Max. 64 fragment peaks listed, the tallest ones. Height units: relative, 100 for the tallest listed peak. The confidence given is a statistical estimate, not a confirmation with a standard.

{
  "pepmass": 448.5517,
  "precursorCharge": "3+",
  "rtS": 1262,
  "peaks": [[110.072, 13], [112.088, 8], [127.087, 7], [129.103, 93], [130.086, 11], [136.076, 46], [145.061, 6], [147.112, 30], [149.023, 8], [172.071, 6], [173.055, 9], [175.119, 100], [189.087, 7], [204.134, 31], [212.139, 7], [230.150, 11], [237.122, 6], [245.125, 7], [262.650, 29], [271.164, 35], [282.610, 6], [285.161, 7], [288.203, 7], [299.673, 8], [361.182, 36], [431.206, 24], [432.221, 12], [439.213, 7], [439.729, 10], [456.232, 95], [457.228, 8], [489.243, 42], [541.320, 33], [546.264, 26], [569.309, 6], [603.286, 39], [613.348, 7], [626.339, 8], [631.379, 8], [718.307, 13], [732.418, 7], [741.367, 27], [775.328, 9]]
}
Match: ARGGNIGDGGGAADR
Posterior probability: 0.99
Modified residues: none; Explained intensity: 53%; Precursor neutral mass: 1342.633 Da; Order taken from the database: A1-N5, A13-D14
Assignments:
immonium R-NH3	112.09
GD-CO internal	145.06
GN internal	172.07
GD internal	173.06
y(1)	175.12
y(5)^2	245.13
b(6)^2	285.16
y(3)	361.18
y(4)	432.22
b(5)	456.23
y(5)	489.24
a(6)	541.32
y(6)	546.26
b(6)	569.31
y(7)	603.29
b(7)	626.34
y(8)	718.31
b(8)	741.37
y(9)	775.33

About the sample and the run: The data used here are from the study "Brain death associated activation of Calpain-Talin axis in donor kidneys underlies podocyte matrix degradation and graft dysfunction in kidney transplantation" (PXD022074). Biological source: Homo sapiens. Sample conditions: run type: fraction series; material: kidney cortex biopsy, pooled; fraction: gel slice 08. The digesting enzyme was trypsin. MS used: Q Exactive HF.